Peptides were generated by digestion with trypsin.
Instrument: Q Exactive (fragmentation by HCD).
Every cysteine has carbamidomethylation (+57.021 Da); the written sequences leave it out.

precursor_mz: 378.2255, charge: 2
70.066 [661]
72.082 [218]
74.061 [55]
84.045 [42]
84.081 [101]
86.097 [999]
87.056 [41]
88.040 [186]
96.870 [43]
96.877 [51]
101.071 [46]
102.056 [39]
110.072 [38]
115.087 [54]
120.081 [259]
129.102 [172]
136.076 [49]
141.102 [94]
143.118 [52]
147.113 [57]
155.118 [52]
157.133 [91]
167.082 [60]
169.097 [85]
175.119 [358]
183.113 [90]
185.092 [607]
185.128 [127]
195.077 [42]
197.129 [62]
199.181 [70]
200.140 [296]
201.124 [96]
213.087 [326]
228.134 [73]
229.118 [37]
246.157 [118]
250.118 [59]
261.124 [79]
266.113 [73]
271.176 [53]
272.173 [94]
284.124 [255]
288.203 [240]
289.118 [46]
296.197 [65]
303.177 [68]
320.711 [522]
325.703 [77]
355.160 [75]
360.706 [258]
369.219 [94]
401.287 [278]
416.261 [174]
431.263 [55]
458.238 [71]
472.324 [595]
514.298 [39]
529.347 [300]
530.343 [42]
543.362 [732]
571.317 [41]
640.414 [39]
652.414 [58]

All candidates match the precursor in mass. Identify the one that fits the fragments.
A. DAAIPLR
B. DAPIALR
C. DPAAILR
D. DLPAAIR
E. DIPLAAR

C; DPAAILR.

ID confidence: confident
Marked peaks: 70.066 -> P immonium | 86.097 -> L/I immonium | 88.040 -> a1 | 141.102 -> internal-PA-CO | 157.133 -> internal-AI-CO | 169.097 -> internal-PA | 175.119 -> y1 | 185.092 -> a2 | 185.128 -> internal-AI | 195.077 -> b2-H2O | 213.087 -> b2 | 266.113 -> b3-H2O | 271.176 -> y2-NH3 | 284.124 -> b3 | 288.203 -> y2 | 320.711 -> y6(2+) | 355.160 -> b4 | 369.219 -> parent-H2O(2+) | 401.287 -> y3 | 472.324 -> y4 | 543.362 -> y5 | 640.414 -> y6